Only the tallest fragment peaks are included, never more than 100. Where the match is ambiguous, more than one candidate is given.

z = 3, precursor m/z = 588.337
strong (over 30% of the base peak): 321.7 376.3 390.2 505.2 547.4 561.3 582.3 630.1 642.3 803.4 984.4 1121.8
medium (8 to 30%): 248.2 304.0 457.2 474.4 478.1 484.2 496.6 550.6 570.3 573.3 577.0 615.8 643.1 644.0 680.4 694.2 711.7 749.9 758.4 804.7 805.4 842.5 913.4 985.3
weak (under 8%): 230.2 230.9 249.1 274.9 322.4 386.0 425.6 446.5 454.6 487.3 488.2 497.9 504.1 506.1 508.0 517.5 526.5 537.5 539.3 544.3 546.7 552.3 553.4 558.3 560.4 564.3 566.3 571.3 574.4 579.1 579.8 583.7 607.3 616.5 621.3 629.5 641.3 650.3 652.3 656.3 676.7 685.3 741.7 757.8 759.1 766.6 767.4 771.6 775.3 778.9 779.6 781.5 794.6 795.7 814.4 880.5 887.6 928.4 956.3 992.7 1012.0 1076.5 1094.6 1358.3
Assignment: (+229.16)-NVQSLAAAHHEK(+229.16)
Confidence: high
Modified residues: a TMT 6/10/11-plex tag on the N-terminus and a TMT 6/10/11-plex tag on K12; Formula: C71[13C]8H129N21[15N]2O22; Monoisotopic mass: 1761.9892 Da; Explained intensity: 51%; Protein match: Spectrin alpha chain, erythrocytic 1 (Spta1, P08032); Species: Mus musculus; Observed mass: 1761.989 Da; Cleavage: one end was not made by the enzyme; Order not fixed by the main ion series: N1-L5
Peak annotations: 321.7 = y3 2+ | 376.3 = y1 | 390.2 = y4 2+ | 457.2 = b7 2+ | 484.2 = b8-H2O 2+ or b8-NH3 2+ | 487.3 = y2-H2O | 496.6 = y7 2+ | 505.2 = y2 | 506.1 = y2 isotope | 561.3 = b9 2+ | 582.3 = prec-H2O 3+ | 630.1 = b10 2+ | 641.3 = b4-NH3 | 642.3 = y3 | 643.1 = y3 isotope | 694.2 = b11 2+ | 842.5 = b6 | 913.4 = b7 | 984.4 = b8 | 985.3 = b8 isotope

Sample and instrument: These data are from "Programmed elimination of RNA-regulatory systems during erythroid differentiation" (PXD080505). Organisms in this study: Homo sapiens and Mus musculus. Recorded for this sample: material: sorted blood reticulocytes; method: TMT multiplexed, SPS-MS3 with FAIMS; fraction: BPRP fraction 06. The proteins were cleaved with trypsin. Fragmentation: CID. Fragment tolerance: 0.5 m/z.